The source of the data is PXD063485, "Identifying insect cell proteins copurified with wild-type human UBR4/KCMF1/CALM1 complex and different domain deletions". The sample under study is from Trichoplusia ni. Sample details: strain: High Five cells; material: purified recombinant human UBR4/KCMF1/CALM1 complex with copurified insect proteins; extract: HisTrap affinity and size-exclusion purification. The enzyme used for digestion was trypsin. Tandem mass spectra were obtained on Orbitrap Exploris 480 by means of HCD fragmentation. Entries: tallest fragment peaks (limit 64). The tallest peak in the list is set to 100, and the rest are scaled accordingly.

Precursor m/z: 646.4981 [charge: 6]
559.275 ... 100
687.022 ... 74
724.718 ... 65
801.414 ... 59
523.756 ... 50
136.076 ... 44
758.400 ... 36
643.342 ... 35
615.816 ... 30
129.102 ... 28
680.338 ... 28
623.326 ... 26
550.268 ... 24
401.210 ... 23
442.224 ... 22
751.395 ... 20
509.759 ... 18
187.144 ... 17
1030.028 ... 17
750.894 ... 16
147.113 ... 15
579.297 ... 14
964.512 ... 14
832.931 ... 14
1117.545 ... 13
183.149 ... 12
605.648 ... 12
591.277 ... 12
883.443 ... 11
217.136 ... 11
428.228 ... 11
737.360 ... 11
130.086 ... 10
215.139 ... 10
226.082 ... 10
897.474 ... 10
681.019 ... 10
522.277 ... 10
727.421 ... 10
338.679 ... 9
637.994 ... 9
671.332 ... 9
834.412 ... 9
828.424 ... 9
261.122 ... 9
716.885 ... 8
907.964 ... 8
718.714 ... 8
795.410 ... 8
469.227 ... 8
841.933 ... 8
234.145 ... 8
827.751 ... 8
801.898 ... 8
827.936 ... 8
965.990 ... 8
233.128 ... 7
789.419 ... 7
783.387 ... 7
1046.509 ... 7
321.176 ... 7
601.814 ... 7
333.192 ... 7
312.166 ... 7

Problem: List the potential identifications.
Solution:
- ERVHTPYYALENQTLMLERVQSTC(cam)NLLRHSSK | high

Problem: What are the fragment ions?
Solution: 129.102 (y(1)-H2O) | 130.086 (y(1)-NH3) | 136.076 (immonium Y) | 147.113 (y(1)) | 187.144 (int. TL-CO) | 215.139 (int. TL) | 233.128 (int. PY-CO) | 234.145 (y(2)) | 261.122 (int. PY) | 312.166 (b(5)++) | 321.176 (y(3)) | 442.224 (b(7)++) | 522.277 (b(4)) | 523.756 (b(8)++) | 550.268 (b(9)-H2O++) | 559.275 (b(9)++) | 605.648 (y(15)+++) | 615.816 (b(10)++) | 623.326 (b(5)) | 643.342 (y(16)+++) | 671.332 (b(11)-H2O++) | 680.338 (b(11)++) | 687.022 (y(17)+++) | 724.718 (y(18)+++) | 727.421 (y(6)) | 737.360 (b(12)++) | 758.400 (y(19)+++) | 883.443 (b(7)) | 907.964 (y(15)++) | 964.512 (y(16)++) | 1030.028 (y(17)++) | 1046.509 (b(8)) | 1117.545 (b(9))

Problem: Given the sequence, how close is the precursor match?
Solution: The calculated m/z comes out at 646.4975, for an error of +0.9 ppm.